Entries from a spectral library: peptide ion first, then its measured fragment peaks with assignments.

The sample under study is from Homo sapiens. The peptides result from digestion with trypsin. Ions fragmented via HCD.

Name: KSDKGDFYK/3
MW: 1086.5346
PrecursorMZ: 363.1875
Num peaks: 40
112.09 4
120.08 25 immonium F
123.42 3
129.09 5
129.10 100 y1-H2O
130.09 37 y1-NH3
136.08 38 immonium Y
144.46 4
147.11 24 y1
169.10 9
175.12 9
183.11 5
204.43 5
216.38 5
226.12 8
239.94 5
243.81 6
244.13 6 DK internal
310.18 12 y2
329.23 7
339.21 6
340.17 7
345.20 7
346.18 9
357.23 43
357.51 45 prec-NH3 3+
388.18 6
394.70 7
428.30 13
436.71 12 y7 2+
457.25 11 y3
480.23 63 y8 2+
482.26 8
485.21 6
500.75 31
503.21 8
613.27 32
629.29 42 y5
650.28 10
1036.80 8
Confidence: 0.99

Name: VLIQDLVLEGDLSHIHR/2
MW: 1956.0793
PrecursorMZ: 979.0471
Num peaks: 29
155.80 8
175.12 15 y1
185.17 17 a2
213.16 51 b2
230.25 10
241.58 9
242.15 12 IQ internal
244.09 14 QD internal
312.18 43 y2
349.35 9
357.18 47 IQD internal
425.26 25 y3
523.97 11
527.18 11
569.33 13 b5
622.15 14
650.35 13
670.39 13
682.40 14 b6
762.43 25 y6
872.97 22 y15 2+
934.48 41 y8
936.47 14
1063.53 80 y9
1176.60 100 y10
1177.62 83
1178.59 20
1275.68 63 y11
1503.77 42 y13
Confidence: 0.99